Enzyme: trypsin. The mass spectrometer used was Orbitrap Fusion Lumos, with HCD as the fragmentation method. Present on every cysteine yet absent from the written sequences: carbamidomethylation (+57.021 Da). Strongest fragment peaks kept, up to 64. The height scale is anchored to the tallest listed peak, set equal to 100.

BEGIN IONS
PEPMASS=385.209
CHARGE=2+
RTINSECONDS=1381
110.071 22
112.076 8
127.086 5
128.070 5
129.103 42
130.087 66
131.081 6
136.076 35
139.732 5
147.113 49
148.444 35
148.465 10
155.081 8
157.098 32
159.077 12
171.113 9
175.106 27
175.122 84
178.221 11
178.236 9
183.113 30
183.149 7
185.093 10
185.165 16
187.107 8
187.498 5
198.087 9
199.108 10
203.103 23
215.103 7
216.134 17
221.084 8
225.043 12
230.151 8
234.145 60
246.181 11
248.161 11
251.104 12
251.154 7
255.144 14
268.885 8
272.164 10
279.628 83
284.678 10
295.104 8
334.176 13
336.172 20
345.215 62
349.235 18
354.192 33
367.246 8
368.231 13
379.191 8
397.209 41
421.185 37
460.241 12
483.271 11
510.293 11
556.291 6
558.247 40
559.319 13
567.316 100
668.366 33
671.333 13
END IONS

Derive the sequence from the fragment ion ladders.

Precursor: m/z 385.209; charge: 2+; neutral mass: 768.403 Da.

Series: y; read from: C-terminus; start: water plus a proton (19.018):
y1 147.113: +128.095 = K
y2 234.145: +87.032 = S
y3 397.209: +163.064 = Y
y4 510.293: +113.084 = L/I
y5 567.316: +57.023 = G
y6 668.366: +101.050 = T
The whole peptide (MH+) lies 101.04 above the last y ion, matching T

So the match is TTGLYSK, and its mass works out to 768.402 Da. These steps cannot tell L from I.

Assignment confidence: near certain
What each peak is:
147.113,y(1)
234.145,y(2)
397.209,y(3)
510.293,y(4)
567.316,y(5)
668.366,y(6)
203.103,b(2)
129.103,y(1)-H2O
130.087,y(1)-NH3
216.134,y(2)-H2O
185.093,b(2)-H2O
175.106,a(2)
272.164,internal TGL
334.176,internal GLY
136.076,Imm-Y